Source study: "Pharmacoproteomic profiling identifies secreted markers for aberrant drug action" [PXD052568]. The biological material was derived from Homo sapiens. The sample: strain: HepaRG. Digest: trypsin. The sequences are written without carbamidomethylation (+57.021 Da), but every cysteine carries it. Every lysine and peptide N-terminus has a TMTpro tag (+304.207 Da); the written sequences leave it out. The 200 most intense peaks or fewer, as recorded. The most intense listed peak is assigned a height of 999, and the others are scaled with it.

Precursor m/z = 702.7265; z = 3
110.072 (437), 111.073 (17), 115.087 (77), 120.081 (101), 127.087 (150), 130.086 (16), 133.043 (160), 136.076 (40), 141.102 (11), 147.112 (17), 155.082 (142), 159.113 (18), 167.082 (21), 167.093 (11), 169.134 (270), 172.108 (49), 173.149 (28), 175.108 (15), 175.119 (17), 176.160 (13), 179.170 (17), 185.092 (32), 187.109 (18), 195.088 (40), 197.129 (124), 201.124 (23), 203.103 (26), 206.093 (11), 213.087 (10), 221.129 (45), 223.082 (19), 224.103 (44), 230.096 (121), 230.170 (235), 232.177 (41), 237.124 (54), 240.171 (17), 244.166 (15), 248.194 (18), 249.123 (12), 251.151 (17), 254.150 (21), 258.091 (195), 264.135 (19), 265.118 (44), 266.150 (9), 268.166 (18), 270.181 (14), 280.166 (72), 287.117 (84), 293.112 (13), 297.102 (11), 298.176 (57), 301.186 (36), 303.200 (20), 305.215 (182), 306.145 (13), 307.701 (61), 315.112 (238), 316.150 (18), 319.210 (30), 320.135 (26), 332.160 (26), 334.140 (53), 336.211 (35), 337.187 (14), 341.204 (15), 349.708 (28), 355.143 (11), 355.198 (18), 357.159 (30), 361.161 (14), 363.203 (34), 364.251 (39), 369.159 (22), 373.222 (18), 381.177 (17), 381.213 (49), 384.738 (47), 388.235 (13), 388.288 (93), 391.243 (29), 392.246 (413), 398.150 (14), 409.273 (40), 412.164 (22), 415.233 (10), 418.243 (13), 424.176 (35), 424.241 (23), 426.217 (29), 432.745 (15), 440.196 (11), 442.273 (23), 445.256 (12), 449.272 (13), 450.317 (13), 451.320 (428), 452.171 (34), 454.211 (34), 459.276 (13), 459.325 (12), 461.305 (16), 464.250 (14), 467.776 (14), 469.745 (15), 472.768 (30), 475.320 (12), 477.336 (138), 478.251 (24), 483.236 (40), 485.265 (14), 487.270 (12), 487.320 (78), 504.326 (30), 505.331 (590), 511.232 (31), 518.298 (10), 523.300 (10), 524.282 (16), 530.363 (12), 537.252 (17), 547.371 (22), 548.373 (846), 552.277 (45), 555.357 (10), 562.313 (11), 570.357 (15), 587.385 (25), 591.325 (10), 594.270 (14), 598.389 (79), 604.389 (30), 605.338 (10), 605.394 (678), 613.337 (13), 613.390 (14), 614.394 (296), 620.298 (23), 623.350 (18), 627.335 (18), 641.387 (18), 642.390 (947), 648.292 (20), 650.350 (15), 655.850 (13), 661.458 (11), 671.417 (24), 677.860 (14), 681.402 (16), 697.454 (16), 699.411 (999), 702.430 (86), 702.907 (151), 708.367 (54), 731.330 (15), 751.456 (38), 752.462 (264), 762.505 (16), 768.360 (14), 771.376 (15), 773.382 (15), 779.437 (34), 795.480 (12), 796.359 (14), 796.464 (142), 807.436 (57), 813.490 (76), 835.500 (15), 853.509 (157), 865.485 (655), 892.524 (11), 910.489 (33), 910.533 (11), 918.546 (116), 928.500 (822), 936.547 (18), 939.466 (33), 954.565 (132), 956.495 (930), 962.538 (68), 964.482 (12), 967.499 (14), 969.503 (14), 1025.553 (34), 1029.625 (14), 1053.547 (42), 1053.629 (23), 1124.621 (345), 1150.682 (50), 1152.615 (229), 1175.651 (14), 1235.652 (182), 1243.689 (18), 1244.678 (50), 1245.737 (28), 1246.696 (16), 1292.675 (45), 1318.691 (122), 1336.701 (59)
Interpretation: SLHGPCPVTTFGPK (99%)
Modifications: only the fixed ones
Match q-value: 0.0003
Protein: NAD kinase (NADK, O95544)
Protein's organism: Homo sapiens
Neutral mass: 2105.158 Da
Order not fixed by the main ion series: none
Peak labels: 110.07 [imm. H] | 111.07 [imm. H iso1] | 120.08 [imm. F] | 127.09 [int GP-CO] | 133.04 [imm. C(cam)] | 155.08 [int GP] | 167.09 [int HG-CO] | 169.13 [int PV-CO] | 175.11 [int TT-CO] | 185.09 [int TT-H2O] | 195.09 [int HG] | 197.13 [int PV] | 201.12 [int VT] | 203.10 [int TT] | 221.13 [int TF-CO] | 230.10 [int PC-CO] | 249.12 [int TF] | 251.15 [int LH] | 258.09 [int PC] | 280.17 [int PVT-H2O] | 298.18 [int PVT] | 303.20 [y3 2+] | 305.22 [intact tag] | 306.15 [int TFG] | 315.11 [int GPC] | 341.20 [b4-H2O 2+] | 355.14 [int PCP] | 357.16 [int CPV] | 364.25 [a1] | 392.25 [b1] | 412.16 [int GPCP] | 451.32 [y1] | 452.17 [int HGPC] | 454.21 [int PCPV] | 469.75 [b6-H2O 2+] | 477.34 [a2] | 487.32 [b2-H2O] | 505.33 [b2] | 530.36 [y2-H2O] | 548.37 [y2] | 587.39 [y3-H2O] | 605.39 [y3] | 614.39 [a3] | 627.34 [b9 2+] | 642.39 [b3] | 671.42 [a4] | 677.86 [b10 2+] | 681.40 [b4-H2O] | 699.41 [b4] | 752.46 [y4] | 796.46 [b5] | 835.50 [y5-H2O] | 853.51 [y5] | 928.50 [a6] | 936.55 [y6-H2O] | 954.57 [y6] | 956.50 [b6] | 1025.55 [a7] | 1053.55 [b7] | 1053.63 [y7] | 1124.62 [a8] | 1150.68 [y8] | 1152.62 [b8] | 1235.65 [b9-H2O] | 1336.70 [b10-H2O]